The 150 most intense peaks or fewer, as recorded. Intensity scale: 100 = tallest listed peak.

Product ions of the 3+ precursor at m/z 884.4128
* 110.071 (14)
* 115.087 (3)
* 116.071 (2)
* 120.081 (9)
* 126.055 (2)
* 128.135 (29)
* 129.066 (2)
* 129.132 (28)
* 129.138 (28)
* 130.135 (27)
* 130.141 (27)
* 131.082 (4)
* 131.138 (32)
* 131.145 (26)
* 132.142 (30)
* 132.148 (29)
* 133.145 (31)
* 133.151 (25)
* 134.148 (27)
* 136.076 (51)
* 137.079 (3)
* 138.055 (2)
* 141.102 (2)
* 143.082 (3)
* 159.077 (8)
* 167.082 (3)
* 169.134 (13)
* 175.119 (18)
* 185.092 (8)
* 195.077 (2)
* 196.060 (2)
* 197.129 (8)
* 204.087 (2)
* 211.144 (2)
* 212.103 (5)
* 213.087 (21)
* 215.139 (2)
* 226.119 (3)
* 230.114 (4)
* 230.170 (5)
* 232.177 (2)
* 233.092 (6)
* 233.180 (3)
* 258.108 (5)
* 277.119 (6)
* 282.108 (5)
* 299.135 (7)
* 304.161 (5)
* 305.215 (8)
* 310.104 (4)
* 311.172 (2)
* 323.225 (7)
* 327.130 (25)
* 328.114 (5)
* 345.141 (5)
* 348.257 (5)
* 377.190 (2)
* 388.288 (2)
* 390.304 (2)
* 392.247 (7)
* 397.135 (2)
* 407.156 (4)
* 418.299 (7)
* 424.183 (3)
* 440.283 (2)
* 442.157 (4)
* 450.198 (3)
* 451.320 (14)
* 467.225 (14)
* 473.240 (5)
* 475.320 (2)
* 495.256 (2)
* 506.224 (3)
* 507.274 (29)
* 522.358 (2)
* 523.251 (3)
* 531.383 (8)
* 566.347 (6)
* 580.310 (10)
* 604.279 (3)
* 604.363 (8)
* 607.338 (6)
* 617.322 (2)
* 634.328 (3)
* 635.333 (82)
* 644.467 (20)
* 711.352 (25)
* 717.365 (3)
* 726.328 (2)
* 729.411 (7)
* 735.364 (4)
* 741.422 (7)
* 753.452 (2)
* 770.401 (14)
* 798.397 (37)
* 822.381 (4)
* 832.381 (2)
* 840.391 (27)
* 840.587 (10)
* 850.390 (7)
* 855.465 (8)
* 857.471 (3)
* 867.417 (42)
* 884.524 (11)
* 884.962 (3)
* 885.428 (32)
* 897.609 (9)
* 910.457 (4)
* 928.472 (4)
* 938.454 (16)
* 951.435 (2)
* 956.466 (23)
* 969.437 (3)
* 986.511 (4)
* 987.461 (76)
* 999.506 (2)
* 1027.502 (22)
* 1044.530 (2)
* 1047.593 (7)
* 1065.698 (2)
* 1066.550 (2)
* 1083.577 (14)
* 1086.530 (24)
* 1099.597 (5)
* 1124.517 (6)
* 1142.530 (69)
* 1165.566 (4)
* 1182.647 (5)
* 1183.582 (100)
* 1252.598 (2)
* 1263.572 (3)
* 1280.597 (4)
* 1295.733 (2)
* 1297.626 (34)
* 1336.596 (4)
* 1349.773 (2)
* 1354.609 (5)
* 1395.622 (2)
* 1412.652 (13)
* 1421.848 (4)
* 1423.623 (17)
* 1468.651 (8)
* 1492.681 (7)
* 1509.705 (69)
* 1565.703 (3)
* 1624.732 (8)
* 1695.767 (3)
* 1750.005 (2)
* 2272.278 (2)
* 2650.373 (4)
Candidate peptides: {"(+304.21)-SDQYSAADPDNPVFEMLYER": "firm, 99%"}
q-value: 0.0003
Neutral mass: 2650.217 Da
Identified fragments:
115.087: internal-AA-CO
120.081: imm F
128.135: reporter
129.132: reporter
129.138: reporter
130.135: reporter
130.141: reporter
131.082: internal-SA-CO
131.138: reporter
131.145: reporter
132.142: reporter
132.148: reporter
133.145: reporter
133.151: reporter
134.148: reporter
136.076: imm Y
137.079: imm Y 13C
143.082: internal-AA
159.077: internal-SA
169.134: internal-PV-CO
175.119: y1
185.092: internal-DP-CO
197.129: internal-PV
212.103: internal-NP
213.087: internal-DP
230.114: internal-SAA
258.108: internal-AAD
277.119: internal-FE
304.161: y2
305.215: intact tag
311.172: internal-NPV
327.130: internal-PDN
328.114: internal-DPD
345.141: internal-SAAD
392.247: b1
407.156: internal-DQY
424.183: internal-PDNP
442.157: internal-DPDN
450.198: y3-NH3
467.225: y3
473.240: internal-PVFE
507.274: b2
523.251: internal-PDNPV
580.310: y4
604.279: internal-PVFEM
607.338: a3
617.322: b3-H2O
635.333: b3
711.352: y5
717.365: internal-PVFEML
770.401: a4
798.397: b4
822.381: y6-H2O
840.391: y6
867.417: b5-H2O
928.472: a6
938.454: b6-H2O
956.466: b6
987.461: y7
999.506: a7
1027.502: b7
1086.530: y8
1124.517: b8-H2O
1142.530: b8
1165.566: y9-H2O
1183.582: y9
1280.597: y10-NH3
1297.626: y10
1336.596: b10-H2O
1354.609: b10
1395.622: y11-NH3
1412.652: y11
1468.651: b11
1492.681: y12-NH3
1509.705: y12
1565.703: b12
1624.732: y13
1695.767: y14

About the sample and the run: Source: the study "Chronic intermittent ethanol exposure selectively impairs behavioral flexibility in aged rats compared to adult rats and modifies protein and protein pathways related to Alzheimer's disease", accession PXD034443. The biological source of the sample is Rattus norvegicus. Experimental condition: material: hippocampus; time: aged (70 weeks old at start); tmt mix: ethanol gavage and water gavage rats; fraction: 13. The proteins were cleaved with trypsin. Which instrument? Q Exactive HF.